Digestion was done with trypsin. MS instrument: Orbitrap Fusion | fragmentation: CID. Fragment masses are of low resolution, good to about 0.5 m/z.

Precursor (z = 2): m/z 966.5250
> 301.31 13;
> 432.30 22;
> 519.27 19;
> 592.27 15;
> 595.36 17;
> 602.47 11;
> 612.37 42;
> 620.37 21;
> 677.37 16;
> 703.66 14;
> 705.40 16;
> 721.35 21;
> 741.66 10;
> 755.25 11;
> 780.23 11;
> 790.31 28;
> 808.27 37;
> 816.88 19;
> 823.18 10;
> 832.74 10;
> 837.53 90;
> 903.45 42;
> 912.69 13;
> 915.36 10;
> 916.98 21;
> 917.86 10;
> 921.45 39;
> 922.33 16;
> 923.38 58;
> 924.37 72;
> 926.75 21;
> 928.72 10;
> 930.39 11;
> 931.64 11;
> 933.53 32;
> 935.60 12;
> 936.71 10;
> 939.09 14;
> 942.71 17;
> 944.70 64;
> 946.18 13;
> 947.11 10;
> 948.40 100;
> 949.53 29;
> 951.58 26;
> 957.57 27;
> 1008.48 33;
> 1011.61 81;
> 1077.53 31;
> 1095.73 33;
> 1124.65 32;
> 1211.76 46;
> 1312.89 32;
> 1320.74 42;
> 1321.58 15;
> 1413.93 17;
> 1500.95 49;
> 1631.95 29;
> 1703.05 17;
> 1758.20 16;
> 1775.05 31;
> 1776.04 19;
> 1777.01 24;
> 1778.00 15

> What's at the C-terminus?
The residue is arginine (R).

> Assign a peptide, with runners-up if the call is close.
(tmt)-AMSTTSISSPQPGK(ac)LR, 99%

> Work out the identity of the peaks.
837.53 y7, 1011.61 y9, 924.37 y8, 1500.95 y14, 1211.76 y11, 612.37 y5, 903.45 b7-H2O, 1320.74 b11, 921.45 b7, 808.27 b6, 1008.48 b8, 1095.73 b9, 1312.89 y12, 1124.65 y10, 1077.53 b9-H2O, 1631.95 y15, 790.31 b6-H2O, 957.57 p-H2O++, 432.30 b2, 620.37 b4, 721.35 b5, 519.27 b3, 1413.93 y13, 595.36 y5-NH3, 922.33 b7 isotope, 1758.20 b15, 592.27 a4, 1321.58 b11 isotope, 301.31 b1, 602.47 b4-H2O, 823.18 b14++

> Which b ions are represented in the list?
b1, b2, b3, b4, b5, b6, b7, b8, b9, b11, b14 and b15.

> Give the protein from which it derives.
Drebrin-like protein (DBNL, Q9UJU6), residues 267 to 282.